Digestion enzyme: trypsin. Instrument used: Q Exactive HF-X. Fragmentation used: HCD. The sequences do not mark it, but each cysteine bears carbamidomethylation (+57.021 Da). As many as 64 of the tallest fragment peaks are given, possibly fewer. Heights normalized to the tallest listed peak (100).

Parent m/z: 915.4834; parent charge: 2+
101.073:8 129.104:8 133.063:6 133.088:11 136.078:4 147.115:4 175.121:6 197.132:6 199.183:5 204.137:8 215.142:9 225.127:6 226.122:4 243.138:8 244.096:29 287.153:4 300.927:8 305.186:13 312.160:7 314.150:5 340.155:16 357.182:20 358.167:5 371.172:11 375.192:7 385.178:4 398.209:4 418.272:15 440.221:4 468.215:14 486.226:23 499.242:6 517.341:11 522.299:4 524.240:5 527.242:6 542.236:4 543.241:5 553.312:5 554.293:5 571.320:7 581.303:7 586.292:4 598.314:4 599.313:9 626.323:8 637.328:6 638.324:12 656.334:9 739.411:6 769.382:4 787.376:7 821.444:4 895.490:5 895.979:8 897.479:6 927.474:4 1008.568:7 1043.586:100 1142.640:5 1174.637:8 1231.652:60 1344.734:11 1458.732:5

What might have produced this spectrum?
ELDQIGMPSNDIVLTGK (0.99)

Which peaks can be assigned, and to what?
m/z 147.115: y1+
m/z 204.137: y2+
m/z 305.186: y3+
m/z 418.272: y4+
m/z 517.341: y5+
m/z 1043.586: y10+
m/z 522.299: y10++
m/z 1174.637: y11+
m/z 1231.652: y12+
m/z 1344.734: y13+
m/z 243.138: b2+
m/z 358.167: b3+
m/z 486.226: b4+
m/z 599.313: b5+
m/z 656.334: b6+
m/z 787.376: b7+
m/z 129.104: y1-H2O+
m/z 225.127: b2-H2O+
m/z 340.155: b3-H2O+
m/z 468.215: b4-H2O+
m/z 581.303: b5-H2O+
m/z 638.324: b6-H2O+
m/z 215.142: a2+
m/z 571.320: a5+
m/z 244.096: DQ internal
m/z 357.182: LDQ internal
m/z 626.323: PSNDIV internal
m/z 101.073: immonium Q

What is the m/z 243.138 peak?
m/z: 243.138 | Ion: b2+ | Description: the first 2 residues (EL), charge 1+

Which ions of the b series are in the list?
b2, b3, b4, b5, b6 and b7.

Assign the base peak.
Ion: y10+. m/z: 1043.586. Corresponds to the last 10 residues (PSNDIVLTGK), charge 1+.

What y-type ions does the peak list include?
y1, y2, y3, y4, y5, y10, y11, y12 and y13.